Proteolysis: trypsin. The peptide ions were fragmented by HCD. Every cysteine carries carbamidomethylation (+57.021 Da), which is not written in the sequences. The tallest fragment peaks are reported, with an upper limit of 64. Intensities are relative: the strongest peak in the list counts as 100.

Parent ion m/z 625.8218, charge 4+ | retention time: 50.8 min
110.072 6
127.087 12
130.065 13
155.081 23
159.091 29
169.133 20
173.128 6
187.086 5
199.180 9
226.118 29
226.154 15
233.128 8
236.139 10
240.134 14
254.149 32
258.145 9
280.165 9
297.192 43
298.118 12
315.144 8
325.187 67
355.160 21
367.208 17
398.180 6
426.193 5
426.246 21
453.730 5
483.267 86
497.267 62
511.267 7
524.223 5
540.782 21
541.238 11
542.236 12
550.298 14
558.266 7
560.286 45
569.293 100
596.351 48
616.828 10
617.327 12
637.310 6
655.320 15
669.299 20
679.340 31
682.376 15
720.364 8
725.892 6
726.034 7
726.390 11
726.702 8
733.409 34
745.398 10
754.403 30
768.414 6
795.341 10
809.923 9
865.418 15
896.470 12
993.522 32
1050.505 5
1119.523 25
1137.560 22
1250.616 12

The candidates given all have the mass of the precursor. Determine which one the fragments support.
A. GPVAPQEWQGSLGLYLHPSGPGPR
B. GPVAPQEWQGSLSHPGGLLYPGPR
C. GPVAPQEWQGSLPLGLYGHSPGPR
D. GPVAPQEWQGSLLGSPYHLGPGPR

Which one? D, GPVAPQEWQGSLLGSPYHLGPGPR.

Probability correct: 0.99
Annotated peaks: 110.072: imm H; 127.087: a2; 155.081: b2; 159.091: imm W; 226.118: internal PQ; 226.154: a3; 236.139: b3-H2O; 240.134: internal GSL-H2O; 254.149: b3; 258.145: internal GSL; 297.192: a4; 315.144: internal WQ; 325.187: b4; 355.160: internal PQE; 367.208: y7++; 398.180: internal PYH; 426.246: y4; 483.267: y5; 497.267: y9++; 511.267: internal PYHL; 540.782: y10++; 541.238: internal PQEW; 550.298: b6; 560.286: y11-H2O++; 569.293: y11++; 596.351: y6; 616.828: y12-H2O++; 617.327: y12-NH3++; 669.299: internal PQEWQ; 679.340: b7; 682.376: y13++; 725.892: y14++; 726.034: y20+++; 733.409: y7; 745.398: y15-H2O++; 754.403: y15++; 809.923: y16-NH3++; 865.418: b8; 896.470: y8; 993.522: y9; 1050.505: b10; 1119.523: b11-H2O; 1250.616: b12